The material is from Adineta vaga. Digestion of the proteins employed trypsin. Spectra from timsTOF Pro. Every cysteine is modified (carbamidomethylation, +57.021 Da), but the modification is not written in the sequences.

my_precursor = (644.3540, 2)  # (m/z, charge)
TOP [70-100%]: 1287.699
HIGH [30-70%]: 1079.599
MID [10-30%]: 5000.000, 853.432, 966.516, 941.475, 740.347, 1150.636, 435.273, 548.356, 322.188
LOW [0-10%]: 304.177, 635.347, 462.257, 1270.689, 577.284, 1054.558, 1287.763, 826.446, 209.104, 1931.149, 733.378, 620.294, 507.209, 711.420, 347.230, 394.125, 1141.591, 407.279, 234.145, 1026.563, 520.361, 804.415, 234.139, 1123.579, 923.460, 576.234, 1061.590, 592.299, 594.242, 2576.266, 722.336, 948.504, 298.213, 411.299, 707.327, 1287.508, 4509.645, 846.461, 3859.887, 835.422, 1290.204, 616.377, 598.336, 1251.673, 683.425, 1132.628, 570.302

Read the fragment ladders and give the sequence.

The neutral mass calculated from the precursor m/z 644.3540 and charge 2+ is 1286.693 Da.

y ladder, read from the C-terminal end, beginning with water plus a proton (19.018):
y2 234.145: +215.127 = a gap that fits K + S (order open)
y3 347.230: +113.085 = L/I
y4 462.257: +115.027 = D
y5 577.284: +115.027 = D
y6 740.347: +163.063 = Y
y7 853.432: +113.085 = L/I
y8 966.516: +113.084 = L/I
y9 1079.599: +113.083 = L/I
y10 1150.636: +71.037 = A
Taking the last y ion from MH+ leaves 137.06 = H

b ions: N-terminus first, starting mass one proton (1.007):
b2 209.104: +208.097 = a gap that fits A + H (order open)
b3 322.188: +113.084 = L/I
b4 435.273: +113.085 = L/I
b5 548.356: +113.083 = L/I
b6 711.420: +163.064 = Y
b7 826.446: +115.026 = D
b8 941.475: +115.029 = D
b9 1054.558: +113.083 = L/I
b10 1141.591: +87.033 = S
Interval from the last b ion to the full peptide (MH+ less H2O): 128.10 = K

The sequence assigned to this spectrum is HALIIYDDLSK, and its computed mass is 1286.687 Da. The masses do not tell L from I, so that choice is not read from the ladders.

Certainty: 99%
Labelled peaks: 209.104: b2, 234.145: y2, 298.213: int ALI, 304.177: b3-H2O, 322.188: b3, 347.230: y3, 394.125: int YDD, 407.279: a4, 411.299: int ALII, 435.273: b4, 462.257: y4, 507.209: int IYDD, 520.361: a5, 548.356: b5, 577.284: y5, 635.347: precursor-H2O(2+), 683.425: a6, 711.420: b6, 722.336: y6-H2O, 740.347: y6, 826.446: b7, 835.422: y7-H2O, 853.432: y7, 923.460: b8-H2O, 941.475: b8, 948.504: y8-H2O, 966.516: y8, 1026.563: a9, 1054.558: b9, 1061.590: y9-H2O, 1079.599: y9, 1123.579: b10-H2O, 1132.628: y10-H2O, 1141.591: b10, 1150.636: y10, 1287.699: precursor